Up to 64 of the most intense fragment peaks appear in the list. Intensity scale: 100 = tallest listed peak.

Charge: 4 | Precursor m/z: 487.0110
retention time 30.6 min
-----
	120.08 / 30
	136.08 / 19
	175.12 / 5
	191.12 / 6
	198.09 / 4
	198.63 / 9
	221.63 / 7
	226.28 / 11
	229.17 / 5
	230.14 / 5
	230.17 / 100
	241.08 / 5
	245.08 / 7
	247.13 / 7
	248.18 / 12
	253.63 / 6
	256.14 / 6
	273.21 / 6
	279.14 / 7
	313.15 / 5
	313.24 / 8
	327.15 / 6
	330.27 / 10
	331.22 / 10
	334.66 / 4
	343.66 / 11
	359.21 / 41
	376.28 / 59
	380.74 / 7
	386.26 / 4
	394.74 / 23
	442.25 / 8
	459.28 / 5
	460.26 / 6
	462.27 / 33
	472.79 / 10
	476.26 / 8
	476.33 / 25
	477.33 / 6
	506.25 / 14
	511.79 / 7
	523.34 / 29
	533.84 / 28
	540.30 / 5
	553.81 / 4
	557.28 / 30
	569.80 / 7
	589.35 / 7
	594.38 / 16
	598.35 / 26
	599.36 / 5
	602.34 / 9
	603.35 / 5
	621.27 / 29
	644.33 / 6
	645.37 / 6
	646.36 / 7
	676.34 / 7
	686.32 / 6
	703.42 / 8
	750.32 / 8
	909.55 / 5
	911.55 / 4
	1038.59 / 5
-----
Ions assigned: 376.28 is y1; 523.34 is y2; 594.38 is y3; 533.84 is y5++; 598.35 is y6++; 442.25 is y7+++; 359.21 is b1; 506.25 is b2; 621.27 is b3; 750.32 is b4; 676.34 is b7++; 589.35 is y6-H2O++; 557.28 is b3-CH4SO; 686.32 is b4-CH4SO; 331.22 is a1; 602.34 is internal-EDK(+229.16); 120.08 is F immonium; 230.17 is tag ion
First choice: (+229.16)-EM(+15.99)DEEDK(+229.16)AFK(+229.16) - almost certain, 99%
Formula: C76[13C]12H140N15[15N]3O28S | Intensity explained: 55% | Bond coverage: 8 of 9 | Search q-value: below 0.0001 | Organism: Homo sapiens | Order taken from the database: D6-K7

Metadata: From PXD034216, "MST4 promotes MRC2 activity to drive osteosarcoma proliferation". The sample was prepared from Homo sapiens. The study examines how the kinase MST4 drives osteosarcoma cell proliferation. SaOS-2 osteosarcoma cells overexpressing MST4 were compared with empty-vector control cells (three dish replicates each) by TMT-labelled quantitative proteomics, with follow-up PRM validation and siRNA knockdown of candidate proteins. Sample details: strain: SaOS-2; material: osteosarcoma cells; tmt mix: MST4 overexpression and empty vector control, three replicates each. Proteolysis was carried out with trypsin. Fragmentation: HCD; instrument: Orbitrap Fusion.